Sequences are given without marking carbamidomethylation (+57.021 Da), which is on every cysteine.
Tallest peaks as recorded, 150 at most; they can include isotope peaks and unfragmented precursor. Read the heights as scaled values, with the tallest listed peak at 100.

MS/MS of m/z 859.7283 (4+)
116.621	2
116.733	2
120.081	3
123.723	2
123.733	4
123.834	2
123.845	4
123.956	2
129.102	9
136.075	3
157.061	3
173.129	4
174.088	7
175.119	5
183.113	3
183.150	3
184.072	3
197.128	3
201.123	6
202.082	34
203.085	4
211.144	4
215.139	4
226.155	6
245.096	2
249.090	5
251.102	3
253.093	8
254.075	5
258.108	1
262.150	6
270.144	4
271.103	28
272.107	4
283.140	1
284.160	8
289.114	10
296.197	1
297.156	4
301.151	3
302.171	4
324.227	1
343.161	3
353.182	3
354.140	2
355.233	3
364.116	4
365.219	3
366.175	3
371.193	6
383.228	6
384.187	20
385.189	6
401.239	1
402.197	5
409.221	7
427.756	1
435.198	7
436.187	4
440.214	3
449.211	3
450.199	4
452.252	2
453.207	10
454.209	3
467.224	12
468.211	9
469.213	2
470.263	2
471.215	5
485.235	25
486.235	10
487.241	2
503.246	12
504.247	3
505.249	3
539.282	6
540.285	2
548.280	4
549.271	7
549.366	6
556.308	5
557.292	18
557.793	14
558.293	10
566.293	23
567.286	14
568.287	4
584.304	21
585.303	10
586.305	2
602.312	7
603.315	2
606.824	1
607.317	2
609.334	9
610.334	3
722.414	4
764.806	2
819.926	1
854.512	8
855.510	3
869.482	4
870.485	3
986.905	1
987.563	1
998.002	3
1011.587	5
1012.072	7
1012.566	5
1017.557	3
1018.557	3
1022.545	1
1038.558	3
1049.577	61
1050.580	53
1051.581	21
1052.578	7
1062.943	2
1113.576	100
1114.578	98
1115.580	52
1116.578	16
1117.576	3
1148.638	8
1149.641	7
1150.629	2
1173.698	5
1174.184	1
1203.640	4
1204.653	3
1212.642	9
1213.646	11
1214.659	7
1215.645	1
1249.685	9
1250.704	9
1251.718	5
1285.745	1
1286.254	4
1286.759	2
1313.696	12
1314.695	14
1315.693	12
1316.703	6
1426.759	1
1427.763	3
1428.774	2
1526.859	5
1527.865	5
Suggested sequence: M[Oxidation]TDLTSSIPKPLLPVGN[Deamidated]KPLIWYPLNLLER
Probability correct: 0.70
Observed mass: 3434.884 Da
Assigned peaks:
175.12	y1
854.51	y7
427.76	y7++
1017.56	y8
1203.64	y9
1526.86	y12
1012.07	y17++
1173.70	y20++
1286.25	y22++
249.09	b2
364.12	b3
136.08	immonium Y
855.51	y7 iso1
1012.57	y17++ iso1
1018.56	y8 iso1
1204.65	y9 iso1
1286.76	y22++ iso1
1527.87	y12 iso1

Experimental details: Origin (species): Mus musculus. Experimental condition: strain: E14 embryonic stem cells; material: nuclear extract; genotype: endogenous N-terminal FLAG-HA-tagged Kat6b; treatment: FLAG affinity purification, bait KAT6B; extract: anti-FLAG pull-down eluate, in-gel trypsin digest. For digestion, trypsin was used. Spectra from Orbitrap Fusion Lumos, fragmentation method HCD.